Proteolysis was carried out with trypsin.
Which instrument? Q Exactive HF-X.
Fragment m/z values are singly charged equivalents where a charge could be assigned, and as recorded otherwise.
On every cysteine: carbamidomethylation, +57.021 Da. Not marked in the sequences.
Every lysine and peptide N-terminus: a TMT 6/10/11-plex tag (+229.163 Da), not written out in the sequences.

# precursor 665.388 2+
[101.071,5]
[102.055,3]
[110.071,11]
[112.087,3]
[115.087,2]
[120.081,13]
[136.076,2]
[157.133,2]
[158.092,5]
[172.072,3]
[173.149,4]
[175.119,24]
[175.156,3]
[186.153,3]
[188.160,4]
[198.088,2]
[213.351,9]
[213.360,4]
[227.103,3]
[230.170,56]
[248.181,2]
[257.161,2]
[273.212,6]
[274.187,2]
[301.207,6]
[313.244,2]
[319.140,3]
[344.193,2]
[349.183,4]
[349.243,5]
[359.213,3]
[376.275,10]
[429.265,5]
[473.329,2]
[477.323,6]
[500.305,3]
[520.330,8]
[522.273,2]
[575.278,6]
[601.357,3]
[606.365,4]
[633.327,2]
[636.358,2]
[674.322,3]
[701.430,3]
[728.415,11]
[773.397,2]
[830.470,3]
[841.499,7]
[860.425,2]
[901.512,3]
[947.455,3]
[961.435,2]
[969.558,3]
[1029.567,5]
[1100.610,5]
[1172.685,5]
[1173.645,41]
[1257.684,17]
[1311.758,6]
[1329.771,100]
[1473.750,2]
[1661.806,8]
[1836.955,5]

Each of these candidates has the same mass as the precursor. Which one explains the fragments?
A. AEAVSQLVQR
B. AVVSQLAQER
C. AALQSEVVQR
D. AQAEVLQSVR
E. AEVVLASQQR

D: AQAEVLQSVR.

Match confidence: very high, 99%
Assignments: 101.071 is imm Q, 102.055 is imm E, 112.087 is imm R-NH3, 158.092 is y1-NH3, 175.119 is y1, 230.170 is tag ion, 257.161 is y2-NH3, 273.212 is a1, 274.187 is y2, 301.207 is b1, 344.193 is y3-NH3, 429.265 is b2, 500.305 is b3, 701.430 is y6, 728.415 is b5, 830.470 is y7, 841.499 is b6, 901.512 is y8, 969.558 is b7, 1029.567 is y9, 1329.771 is precursor